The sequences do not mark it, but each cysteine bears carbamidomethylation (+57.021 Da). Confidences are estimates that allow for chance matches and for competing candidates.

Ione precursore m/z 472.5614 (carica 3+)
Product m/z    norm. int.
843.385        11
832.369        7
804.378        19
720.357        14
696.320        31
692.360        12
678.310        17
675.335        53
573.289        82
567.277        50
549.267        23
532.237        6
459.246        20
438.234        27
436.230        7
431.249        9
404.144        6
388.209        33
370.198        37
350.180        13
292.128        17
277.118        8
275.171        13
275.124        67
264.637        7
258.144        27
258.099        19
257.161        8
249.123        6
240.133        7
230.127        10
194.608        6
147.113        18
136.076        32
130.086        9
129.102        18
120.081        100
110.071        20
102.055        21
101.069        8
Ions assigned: 101.069 [imm(Q)]; 102.055 [imm(E)]; 110.071 [imm(H)]; 120.081 [imm(F)]; 129.102 [y1-H2O]; 130.086 [y1-NH3]; 136.076 [imm(Y)]; 147.113 [y1]; 194.608 [b3 2+]; 230.127 [b4 2+]; 249.123 [internal FE-CO]; 257.161 [y2-H2O]; 258.144 [y2-NH3]; 275.124 [b2]; 275.171 [y2]; 277.118 [internal FE]; 292.128 [internal YQ]; 370.198 [b3-H2O]; 388.209 [b3]; 431.249 [a4]; 436.230 [internal HLAN]; 438.234 [y3]; 459.246 [b4]; 549.267 [y4-H2O]; 567.277 [y4]; 573.289 [b5]; 678.310 [y5-H2O]; 692.360 [a6]; 696.320 [y5]; 720.357 [b6]; 832.369 [b7-NH3]; 843.385 [y6]
Interpretation: HHLANFEEYQK (confidence 0.99)
Mods: none | Elemental formula: C64H90N18O19 | Mass error: -0.4 ppm | Explained intensity: 85% | Cleavages seen: 9 of 10 | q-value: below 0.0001 | Source protein: Acetyl-coenzyme A synthetase (SMACR_04207, A0A8S8ZCQ0) | Position in protein: 35-45 | Observed mass: 1414.662 Da | Order taken from the database: none

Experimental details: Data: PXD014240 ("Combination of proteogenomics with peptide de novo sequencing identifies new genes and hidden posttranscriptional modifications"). The sample was prepared from Sordaria macrospora. Recorded for this sample: strain: R19027 (wild type); genotype: wild type; genome: PRJNA391581; material: mycelium; time: 7 days; medium: BMM liquid medium; method: trypsin digestion, pH 8. Enzyme used for proteolysis: trypsin.